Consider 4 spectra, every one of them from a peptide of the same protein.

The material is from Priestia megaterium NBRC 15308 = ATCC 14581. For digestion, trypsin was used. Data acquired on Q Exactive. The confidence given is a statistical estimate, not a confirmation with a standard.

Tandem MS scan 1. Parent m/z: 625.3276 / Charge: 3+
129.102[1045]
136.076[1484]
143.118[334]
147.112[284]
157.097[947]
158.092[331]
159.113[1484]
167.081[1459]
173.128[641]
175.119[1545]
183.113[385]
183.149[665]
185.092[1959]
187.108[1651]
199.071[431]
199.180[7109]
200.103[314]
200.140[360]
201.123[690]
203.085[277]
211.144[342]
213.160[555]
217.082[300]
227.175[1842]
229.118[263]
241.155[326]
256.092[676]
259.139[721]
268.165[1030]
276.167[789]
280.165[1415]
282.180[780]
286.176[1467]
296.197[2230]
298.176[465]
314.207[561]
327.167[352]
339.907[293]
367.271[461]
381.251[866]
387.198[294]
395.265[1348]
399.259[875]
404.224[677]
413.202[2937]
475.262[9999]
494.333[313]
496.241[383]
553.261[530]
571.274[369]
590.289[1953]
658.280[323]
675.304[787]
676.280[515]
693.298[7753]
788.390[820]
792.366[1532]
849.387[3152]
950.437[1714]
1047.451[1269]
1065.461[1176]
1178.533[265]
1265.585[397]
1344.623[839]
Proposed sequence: LISVVPSIDTGVCDAQTR (confidence 99%)
Peaks accounted for:
- y1 +R, 175.119
- y2 +T, 276.167
- y3 +Q, 404.224
- y4 +A, 475.262
- y5 +D, 590.289
- y6 +C, 693.298
- y7 +V, 792.366
- y8 +G, 849.387
- y9 +T, 950.437
- y10 +D, 1065.461
- y12 +SI, 1265.585
- b2 +LI, 227.175
- b3 +S, 314.207
- y1-NH3, 158.092
- y2-NH3, 259.139
- y3-NH3, 387.198
- y10-H2O, 1047.451
- y13-H2O, 1344.623
- b3-H2O, 296.197
- b4-H2O, 395.265
- b5-H2O, 494.333
- a2, 199.180
- int. GV-CO, 129.102
- int. GV, 157.097
- int. SV-CO, 159.113
- int. PS-H2O, 167.081
- int. IS-CO, 173.128
- int. IS-H2O, 183.113
- int. PS, 185.092
- int. SV, 187.108
- int. DT-H2O, 199.071
- int. AQ, 200.103
- int. IS, 201.123
- int. VC, 203.085
- int. DT, 217.082
- int. ID, 229.118
- int. SVV-H2O, 268.165
- int. PSI-H2O, 280.165
- int. SVV, 286.176
- int. PSI, 298.176
- int. ISVV, 399.259
- int. PSID, 413.202
- int. PSIDTG, 571.274

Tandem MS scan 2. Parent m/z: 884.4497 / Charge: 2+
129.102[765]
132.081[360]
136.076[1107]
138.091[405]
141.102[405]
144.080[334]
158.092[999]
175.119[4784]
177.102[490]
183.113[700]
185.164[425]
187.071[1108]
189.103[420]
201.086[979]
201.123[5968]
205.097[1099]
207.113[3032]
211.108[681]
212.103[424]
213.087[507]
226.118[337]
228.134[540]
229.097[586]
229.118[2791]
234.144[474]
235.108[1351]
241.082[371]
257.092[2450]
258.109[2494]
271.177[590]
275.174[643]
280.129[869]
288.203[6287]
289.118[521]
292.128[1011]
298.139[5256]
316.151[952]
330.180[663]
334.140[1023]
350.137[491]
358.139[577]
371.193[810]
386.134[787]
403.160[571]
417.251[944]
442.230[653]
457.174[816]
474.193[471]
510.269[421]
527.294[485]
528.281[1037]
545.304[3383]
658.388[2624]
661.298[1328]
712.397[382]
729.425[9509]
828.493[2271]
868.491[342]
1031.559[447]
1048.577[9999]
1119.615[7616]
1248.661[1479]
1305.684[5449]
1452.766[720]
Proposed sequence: DLSFGEAYGVAIQELR (confidence 99%)
Peaks accounted for:
- y1 +R, 175.119
- y2 +L, 288.203
- y4 +QE, 545.304
- y5 +I, 658.388
- y6 +A, 729.425
- y7 +V, 828.493
- y9 +YG, 1048.577
- y10 +A, 1119.615
- y11 +E, 1248.661
- y12 +G, 1305.684
- b2 +DL, 229.118
- b3 +S, 316.151
- y1-NH3, 158.092
- y2-NH3, 271.177
- y4-H2O, 527.294
- y4-NH3, 528.281
- y6-NH3, 712.397
- y8-NH3, 868.491
- y9-NH3, 1031.559
- b2-H2O, 211.108
- b3-H2O, 298.139
- a2, 201.123
- int. FG-CO, 177.102
- int. GE, 187.071
- int. EA, 201.086
- int. FG, 205.097
- int. SF-CO, 207.113
- int. GVA, 228.134
- int. SF, 235.108
- int. QE, 258.109
- int. SFG, 292.128
- int. FGE, 334.140
- int. IQE, 371.193
- int. AIQE, 442.230
- imm. Y, 136.076

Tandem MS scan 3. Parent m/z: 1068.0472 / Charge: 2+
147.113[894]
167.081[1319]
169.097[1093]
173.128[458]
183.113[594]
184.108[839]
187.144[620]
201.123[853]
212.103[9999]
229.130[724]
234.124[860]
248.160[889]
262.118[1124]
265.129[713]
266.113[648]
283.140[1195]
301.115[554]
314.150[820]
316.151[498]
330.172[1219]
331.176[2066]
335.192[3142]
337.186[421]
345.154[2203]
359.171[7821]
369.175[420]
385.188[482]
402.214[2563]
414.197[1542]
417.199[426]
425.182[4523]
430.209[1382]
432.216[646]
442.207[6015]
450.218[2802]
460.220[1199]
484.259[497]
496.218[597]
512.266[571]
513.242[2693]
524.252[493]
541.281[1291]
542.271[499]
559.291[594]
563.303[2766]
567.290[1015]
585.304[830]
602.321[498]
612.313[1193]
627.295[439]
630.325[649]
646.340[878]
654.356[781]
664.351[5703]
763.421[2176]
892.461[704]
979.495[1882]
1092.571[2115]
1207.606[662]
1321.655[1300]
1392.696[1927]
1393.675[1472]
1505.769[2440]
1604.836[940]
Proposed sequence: APNFTVLANDLSEVTLDSTK (confidence 99%)
Peaks accounted for:
- y1 +K, 147.113
- y2 +T, 248.160
- y3 +S, 335.192
- y4 +D, 450.218
- y5 +L, 563.303
- y6 +T, 664.351
- y7 +V, 763.421
- y8 +E, 892.461
- y9 +S, 979.495
- y10 +L, 1092.571
- y11 +D, 1207.606
- y12 +N, 1321.655
- y13 +A, 1392.696
- y14 +L, 1505.769
- y15 +V, 1604.836
- b2 +AP, 169.097
- b3 +N, 283.140
- b4 +F, 430.209
- b6 +TV, 630.325
- y6-H2O, 646.340
- b3-H2O, 265.129
- b3-NH3, 266.113
- b5-H2O, 513.242
- b6-H2O, 612.313
- a4, 402.214
- int. TV-CO, 173.128
- int. TV-H2O, 183.113
- int. PN-CO, 184.108
- int. TV, 201.123
- int. PN, 212.103
- int. NF-CO, 234.124
- int. NF, 262.118
- int. AND, 301.115
- int. DLS, 316.151
- int. PNF, 359.171
- int. LAND, 414.197
- int. SEVT, 417.199
- int. PNFT, 460.220
- int. PNFTV, 559.291

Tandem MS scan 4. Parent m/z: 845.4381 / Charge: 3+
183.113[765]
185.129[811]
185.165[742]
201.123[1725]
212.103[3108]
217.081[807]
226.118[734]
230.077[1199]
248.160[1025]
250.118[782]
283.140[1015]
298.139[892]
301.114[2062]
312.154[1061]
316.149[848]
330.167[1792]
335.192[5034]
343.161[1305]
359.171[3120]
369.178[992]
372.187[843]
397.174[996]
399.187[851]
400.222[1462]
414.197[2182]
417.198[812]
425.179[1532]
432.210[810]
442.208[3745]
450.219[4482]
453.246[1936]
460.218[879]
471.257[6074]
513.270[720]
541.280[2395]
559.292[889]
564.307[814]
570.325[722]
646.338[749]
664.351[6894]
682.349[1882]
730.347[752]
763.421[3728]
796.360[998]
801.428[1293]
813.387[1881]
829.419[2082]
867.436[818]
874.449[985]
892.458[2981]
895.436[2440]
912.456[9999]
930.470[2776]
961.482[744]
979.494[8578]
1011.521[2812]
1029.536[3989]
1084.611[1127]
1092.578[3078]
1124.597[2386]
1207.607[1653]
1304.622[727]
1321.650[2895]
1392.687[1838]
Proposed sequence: VGDKAPNFTVLANDLSEVTLDSTK (confidence 99%)
Peaks accounted for:
- y2 +TK, 248.160
- y3 +S, 335.192
- y4 +D, 450.219
- y6 +TL, 664.351
- y7 +V, 763.421
- y8 +E, 892.458
- y9 +S, 979.494
- y10 +L, 1092.578
- y11 +D, 1207.607
- y12 +N, 1321.650
- y13 +A, 1392.687
- b4, 400.222
- b5 +A, 471.257
- b7 +PN, 682.349
- b8 +F, 829.419
- b9 +T, 930.470
- b10 +V, 1029.536
- y4-H2O, 432.210
- y6-H2O, 646.338
- y8-H2O, 874.449
- y9-H2O, 961.482
- y12-NH3, 1304.622
- b5-H2O, 453.246
- b9-H2O, 912.456
- b10-H2O, 1011.521
- a8, 801.428
- int. TV-H2O, 183.113
- int. LA, 185.129
- int. TV, 201.123
- int. PN, 212.103
- int. SE, 217.081
- int. ND, 230.077
- int. APN, 283.140
- int. DLS-H2O, 298.139
- int. AND, 301.114
- int. LSE-H2O, 312.154
- int. DLS, 316.149
- int. LSE, 330.167
- int. NDL, 343.161
- int. PNF, 359.171
- int. GDKA, 372.187
- int. LAND, 414.197
- int. SEVT, 417.198
- int. PNFT, 460.218
- int. PNFTV, 559.292

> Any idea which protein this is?
Thiol peroxidase (tpx, A0A0B6AM22).

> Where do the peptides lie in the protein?
VGDKAPNFTVLANDLSEVTLDSTK (18-41), APNFTVLANDLSEVTLDSTK (22-41), LISVVPSIDTGVCDAQTR (46-63), DLSFGEAYGVAIQELR (108-123).

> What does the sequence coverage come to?
The peptides include 58 of the 164 residues of the protein (35%).